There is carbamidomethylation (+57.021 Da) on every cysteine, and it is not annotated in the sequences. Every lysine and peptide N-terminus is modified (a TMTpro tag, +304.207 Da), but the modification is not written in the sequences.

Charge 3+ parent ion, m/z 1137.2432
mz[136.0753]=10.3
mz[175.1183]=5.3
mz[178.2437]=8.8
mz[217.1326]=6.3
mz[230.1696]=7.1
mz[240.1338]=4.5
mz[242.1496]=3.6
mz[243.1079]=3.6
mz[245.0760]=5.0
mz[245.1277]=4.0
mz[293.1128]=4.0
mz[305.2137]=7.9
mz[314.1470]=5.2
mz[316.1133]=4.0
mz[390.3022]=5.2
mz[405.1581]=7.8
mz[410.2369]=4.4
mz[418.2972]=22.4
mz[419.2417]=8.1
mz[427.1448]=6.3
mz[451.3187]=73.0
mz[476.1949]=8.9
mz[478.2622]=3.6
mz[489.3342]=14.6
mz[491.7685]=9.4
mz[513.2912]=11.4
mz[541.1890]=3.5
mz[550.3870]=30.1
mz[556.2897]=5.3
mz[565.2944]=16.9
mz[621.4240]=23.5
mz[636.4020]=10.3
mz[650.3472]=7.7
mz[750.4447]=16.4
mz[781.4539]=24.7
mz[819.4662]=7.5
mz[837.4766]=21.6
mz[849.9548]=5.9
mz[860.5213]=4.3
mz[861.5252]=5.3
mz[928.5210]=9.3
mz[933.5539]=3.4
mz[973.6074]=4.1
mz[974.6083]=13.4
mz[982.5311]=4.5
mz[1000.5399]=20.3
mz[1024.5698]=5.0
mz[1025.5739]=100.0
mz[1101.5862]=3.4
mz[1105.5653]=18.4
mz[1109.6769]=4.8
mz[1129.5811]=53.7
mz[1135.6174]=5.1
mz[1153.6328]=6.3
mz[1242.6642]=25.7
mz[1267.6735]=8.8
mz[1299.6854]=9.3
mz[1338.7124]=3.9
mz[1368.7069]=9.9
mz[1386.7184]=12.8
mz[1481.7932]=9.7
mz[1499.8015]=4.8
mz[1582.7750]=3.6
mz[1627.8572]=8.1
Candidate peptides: {"IAFNSYELGSLQAEDEANQPFCAVK": "99%"}
Modified residues: only the fixed ones | Monoisotopic mass: 3408.7157 Da | Error: -2.3 ppm | Matched intensity: 80% | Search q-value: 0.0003 | From protein: Protein kinase C delta type (PRKCD, Q05655) | Protein positions: 7-31 | Taxon: Homo sapiens
Interpreted peaks:
451.32  y1+
550.39  y2+
621.42  y3+
781.45  y4+
928.52  y5+
1025.57  y6+
513.29  y6++
1153.63  y7+
1267.67  y8+
1338.71  y9+
1582.78  y11+
418.30  b1+
489.33  b2+
636.40  b3+
750.44  b4+
837.48  b5+
1000.54  b6+
1129.58  b7+
1242.66  b8+
1299.69  b9+
1386.72  b10+
1499.80  b11+
1627.86  b12+
819.47  b5-H2O+
982.53  b6-H2O+
1368.71  b10-H2O+
1481.79  b11-H2O+
390.30  a1+
1101.59  a7+
217.13  int. PF-CO
242.15  int. LQ
243.11  int. NQ
245.08  int. ED
245.13  int. PF
293.11  int. YE
314.15  int. ANQ
316.11  int. AED
405.16  int. PFC
476.19  int. PFCA
136.08  imm Y
305.21  whole tag

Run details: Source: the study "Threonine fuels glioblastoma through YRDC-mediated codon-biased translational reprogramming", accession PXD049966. The sample was sourced from Homo sapiens. The sample: strain: GSC456; material: glioblastoma stem cells; health: glioblastoma; fraction: 04. Peptides were generated by digestion with trypsin. The fragmentation method was HCD, and the measurements were made on Orbitrap Fusion Lumos.